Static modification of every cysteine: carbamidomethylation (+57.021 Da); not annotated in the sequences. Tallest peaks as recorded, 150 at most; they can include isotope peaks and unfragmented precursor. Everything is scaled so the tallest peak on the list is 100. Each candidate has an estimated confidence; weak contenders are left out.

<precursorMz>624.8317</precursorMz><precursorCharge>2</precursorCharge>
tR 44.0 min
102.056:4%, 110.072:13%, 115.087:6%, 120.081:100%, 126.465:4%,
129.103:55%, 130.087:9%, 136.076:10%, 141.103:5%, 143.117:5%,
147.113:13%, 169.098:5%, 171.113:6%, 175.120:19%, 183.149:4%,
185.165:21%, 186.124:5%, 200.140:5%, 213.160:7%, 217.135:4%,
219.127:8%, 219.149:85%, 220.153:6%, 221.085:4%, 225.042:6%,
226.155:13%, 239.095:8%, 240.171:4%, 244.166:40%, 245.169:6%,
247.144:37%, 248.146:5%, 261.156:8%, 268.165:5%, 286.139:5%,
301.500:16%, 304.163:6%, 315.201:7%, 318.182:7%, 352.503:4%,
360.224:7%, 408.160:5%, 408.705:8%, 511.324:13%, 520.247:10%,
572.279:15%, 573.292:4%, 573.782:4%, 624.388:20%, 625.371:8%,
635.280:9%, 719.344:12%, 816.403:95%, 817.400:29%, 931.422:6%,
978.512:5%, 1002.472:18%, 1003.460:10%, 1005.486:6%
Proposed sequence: KAMEFMPGLPK
Certainty: 90%
PTMs: none; Precursor mass error: +6.6 ppm; Explained intensity: 32%; Cleavages seen: 4 of 10; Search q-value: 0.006; Protein match: SAM-dependent methyltransferase (OGH68_33730, A0ABY6IJR4); Taxon: Streptomyces peucetius
Fragment assignments: 147.113 y1, 244.166 y2, 511.324 y5, 200.140 b2, 1005.486 b9, 129.103 y1-H2O, 130.087 y1-NH3, 226.155 y2-H2O, 268.165 int(PGL), 408.160 int(MEF), 102.056 imm. E, 120.081 imm. F, 245.169 y2 isotope
Likely co-fragmented peptide: FVADPFGGPGER (2+), giving 175.120 y1, 247.144 b2, 304.163 y2, 318.182 b3, 572.279 y6, 719.344 y7, 816.403 y8, 931.422 y9

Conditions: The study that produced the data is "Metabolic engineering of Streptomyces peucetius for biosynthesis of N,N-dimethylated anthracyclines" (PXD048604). Sample: Streptomyces peucetius subsp. caesius. Protein cleavage by trypsin. Data were collected with HCD fragmentation on Q Exactive HF.